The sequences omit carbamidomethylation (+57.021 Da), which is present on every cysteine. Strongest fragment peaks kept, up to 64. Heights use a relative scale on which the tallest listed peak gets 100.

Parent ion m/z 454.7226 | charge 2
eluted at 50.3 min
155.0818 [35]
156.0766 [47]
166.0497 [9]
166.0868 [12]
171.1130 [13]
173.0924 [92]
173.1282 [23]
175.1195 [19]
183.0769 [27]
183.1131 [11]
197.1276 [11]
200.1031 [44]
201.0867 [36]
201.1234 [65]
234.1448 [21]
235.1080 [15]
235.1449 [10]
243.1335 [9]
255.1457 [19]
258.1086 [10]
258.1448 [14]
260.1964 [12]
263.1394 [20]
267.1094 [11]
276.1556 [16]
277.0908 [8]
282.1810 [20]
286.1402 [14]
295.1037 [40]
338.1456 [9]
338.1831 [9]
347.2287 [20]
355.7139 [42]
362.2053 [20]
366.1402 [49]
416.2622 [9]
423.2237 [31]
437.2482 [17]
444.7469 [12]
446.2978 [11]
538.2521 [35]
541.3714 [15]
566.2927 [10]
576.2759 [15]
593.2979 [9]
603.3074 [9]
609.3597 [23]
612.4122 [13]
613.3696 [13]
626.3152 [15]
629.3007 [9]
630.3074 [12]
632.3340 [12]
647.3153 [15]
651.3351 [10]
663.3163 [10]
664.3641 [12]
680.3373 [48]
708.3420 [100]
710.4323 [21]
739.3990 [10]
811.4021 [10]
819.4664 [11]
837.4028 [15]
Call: AEGIDFEK, probability 0.99
PTMs: none; Formula: C40H61N9O15; Error: +2.1 ppm; Share of listed intensity explained: 22%; Bond coverage: 6 of 7; Measured neutral mass: 907.431 Da
Labelled peaks: y2 at 276.1556; y3 at 423.2237; y4 at 538.2521; y5 at 651.3351; y7 at 837.4028; b2 at 201.0867; b3 at 258.1086; y2-H2O at 258.1448; b2-H2O at 183.0769; a2 at 173.0924; internal GID at 286.1402

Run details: The sample under study is from Aquifex aeolicus. Conditions of this sample: strain: VF5; material: cells; medium: SME mineral medium with thiosulfate under H2/CO2; time: late exponential phase; extract: total protein extract (5% SDS), S-Trap digestion. The peptides result from digestion with trypsin. Instrument: Q Exactive (fragmentation by HCD).